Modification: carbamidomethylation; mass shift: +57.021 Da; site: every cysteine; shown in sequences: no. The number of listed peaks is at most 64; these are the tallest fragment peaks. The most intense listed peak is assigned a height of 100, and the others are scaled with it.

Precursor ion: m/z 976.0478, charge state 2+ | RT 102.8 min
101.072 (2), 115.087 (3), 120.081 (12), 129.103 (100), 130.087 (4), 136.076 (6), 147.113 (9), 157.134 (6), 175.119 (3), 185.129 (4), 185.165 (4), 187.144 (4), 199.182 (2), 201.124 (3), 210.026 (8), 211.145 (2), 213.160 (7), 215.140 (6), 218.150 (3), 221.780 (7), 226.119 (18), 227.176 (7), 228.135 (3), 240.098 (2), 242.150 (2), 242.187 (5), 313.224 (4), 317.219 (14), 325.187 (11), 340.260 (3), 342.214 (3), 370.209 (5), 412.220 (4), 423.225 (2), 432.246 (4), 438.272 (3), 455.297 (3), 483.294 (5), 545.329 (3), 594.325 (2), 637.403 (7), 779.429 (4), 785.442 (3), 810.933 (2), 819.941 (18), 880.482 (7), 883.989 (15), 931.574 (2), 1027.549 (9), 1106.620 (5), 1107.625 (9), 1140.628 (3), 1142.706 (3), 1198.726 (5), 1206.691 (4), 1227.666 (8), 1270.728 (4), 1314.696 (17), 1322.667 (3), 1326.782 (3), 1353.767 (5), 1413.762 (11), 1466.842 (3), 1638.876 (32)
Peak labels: 101.072 = imm(Q), 120.081 = imm(F), 129.103 = y1-H2O, 130.087 = y1-NH3, 147.113 = y1, 157.134 = a2, 185.129 = b2, 201.124 = internal-SI, 226.119 = internal-PQ, 228.135 = internal-QV, 242.187 = y2-H2O, 313.224 = b3, 317.219 = y3, 325.187 = internal-PQV, 412.220 = internal-PQVS, 432.246 = y4, 545.329 = y5, 637.403 = b6, 779.429 = y7, 810.933 = y15-H2O(2+), 819.941 = y15(2+), 880.482 = y8, 883.989 = y16(2+), 1027.549 = y9, 1140.628 = y10, 1227.666 = y11, 1314.696 = y12, 1413.762 = y13, 1638.876 = y15
Peptide call: ALKPQVSSIFTSFLDGLK
Conf.: almost certain
Formula: C91H147N21O26
Share of listed intensity explained: 70%
Backbone bonds with an ion: 13 of 17
Protein match: Alkyldihydroxyacetonephosphate synthase, peroxisomal (AGPS, O00116)
Organism: Homo sapiens
Observed mass: 1950.081 Da
Residues whose order the peaks leave open: A1-L2, P4-Q5, S12-F13, G16-L17

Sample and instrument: Taxonomy: Homo sapiens. Recorded for this sample: material: kidney tissue; method: LC-MS/MS, Q Exactive HF. For these spectra the fragmentation method was HCD.